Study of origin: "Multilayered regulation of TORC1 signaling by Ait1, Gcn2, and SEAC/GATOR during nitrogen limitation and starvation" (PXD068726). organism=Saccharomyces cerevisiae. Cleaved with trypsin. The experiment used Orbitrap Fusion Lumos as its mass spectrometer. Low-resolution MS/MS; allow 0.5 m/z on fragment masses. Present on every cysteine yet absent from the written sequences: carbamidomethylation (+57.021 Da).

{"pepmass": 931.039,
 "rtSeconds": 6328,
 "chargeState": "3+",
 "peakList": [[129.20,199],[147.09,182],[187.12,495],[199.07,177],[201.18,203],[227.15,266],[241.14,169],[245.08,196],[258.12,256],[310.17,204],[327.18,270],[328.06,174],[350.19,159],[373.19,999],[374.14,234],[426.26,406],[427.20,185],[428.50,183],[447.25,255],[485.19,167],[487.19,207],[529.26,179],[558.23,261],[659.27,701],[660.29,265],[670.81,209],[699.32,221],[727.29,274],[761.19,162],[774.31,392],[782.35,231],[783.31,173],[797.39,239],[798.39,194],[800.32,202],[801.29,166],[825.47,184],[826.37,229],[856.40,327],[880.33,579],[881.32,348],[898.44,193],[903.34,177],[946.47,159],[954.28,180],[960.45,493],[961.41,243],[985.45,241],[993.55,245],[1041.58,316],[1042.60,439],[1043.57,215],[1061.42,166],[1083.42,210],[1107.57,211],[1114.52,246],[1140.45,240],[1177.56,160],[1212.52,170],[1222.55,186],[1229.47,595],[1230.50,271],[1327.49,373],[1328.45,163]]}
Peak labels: 147.09 y1 | 373.19 y3 | 187.12 y3^2 | 487.19 y4 | 558.23 y5 | 774.31 y7 | 903.34 y8 | 960.45 y9 | 1107.57 y10 | 1222.55 y11 | 201.18 b3^2 | 529.26 b4 | 954.28 b7 | 1083.42 b8 | 1212.52 b9 | 1327.49 b10 | 258.12 y2-H2O | 727.29 b6-H3PO4 | 856.40 b7-H3PO4 | 985.45 b8-H3PO4 | 1229.47 b10-H3PO4 | 898.44 prec-H3PO4^3 | 374.14 y3 isotope | 961.41 y9 isotope | 1230.50 b10-H3PO4 isotope | 1328.45 b10 isotope
Candidate: DREQS(+79.97)EEEEDIEDFGESEANPEK (confidence 99%)
Modified residues: phosphorylation on S5; Intensity explained: 45%; Bond coverage: 15 of 22; Protein match: ISWI one complex protein 4 (IOC4, Q04213); Residues: 69-91